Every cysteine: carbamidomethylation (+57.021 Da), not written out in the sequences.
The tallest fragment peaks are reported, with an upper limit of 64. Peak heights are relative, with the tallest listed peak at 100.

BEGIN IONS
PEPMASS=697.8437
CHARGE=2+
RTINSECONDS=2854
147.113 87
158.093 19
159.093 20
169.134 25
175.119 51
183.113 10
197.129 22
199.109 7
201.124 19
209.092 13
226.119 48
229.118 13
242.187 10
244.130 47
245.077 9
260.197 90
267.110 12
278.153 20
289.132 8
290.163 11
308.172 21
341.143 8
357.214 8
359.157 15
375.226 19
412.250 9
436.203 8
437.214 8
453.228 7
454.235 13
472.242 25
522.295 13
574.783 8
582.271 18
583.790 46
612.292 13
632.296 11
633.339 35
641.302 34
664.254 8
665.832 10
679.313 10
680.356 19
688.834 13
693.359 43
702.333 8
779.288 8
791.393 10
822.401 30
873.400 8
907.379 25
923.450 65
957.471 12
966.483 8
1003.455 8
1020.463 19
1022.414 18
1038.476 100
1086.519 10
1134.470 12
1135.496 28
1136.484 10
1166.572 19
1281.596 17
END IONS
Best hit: IDKDTEGNFDLK
Confidence in the match: 99%
Modified residues: none; Elemental formula: C60H95N15O23; Calculated mass: 1393.6725 Da; Bond coverage: 10 of 11; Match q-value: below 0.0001; From protein: Uncharacterized protein (A0A8R2LV52); Location: 620-631; Measured neutral mass: 1393.673 Da
Labelled peaks:
1038.476	y9
260.197	y2
147.113	y1
923.450	y8
244.130	internal DK
583.790	y10^2
693.359	y6
641.302	y11^2
822.401	y7
1135.496	b10
472.242	b4
1020.463	b9
201.124	a2
375.226	y3
1166.572	y10
1281.596	y11
359.157	internal DKD
229.118	b2
522.295	y4
454.235	b4-H2O
688.834	precursor-H2O^2
632.296	y11-H2O^2
242.187	y2-H2O
873.400	b8
357.214	b3
574.783	y10-H2O^2
702.333	b6
453.228	y8-H2O^2

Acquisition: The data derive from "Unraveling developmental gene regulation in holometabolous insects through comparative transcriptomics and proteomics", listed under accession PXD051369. The analysed material came from Bombyx mori. Sample details: material: whole animal; time: pupa, day 3 post-pupation; stage: pupa. The protease here was trypsin. Instrument used: Orbitrap Exploris 480. Fragmentation used: HCD.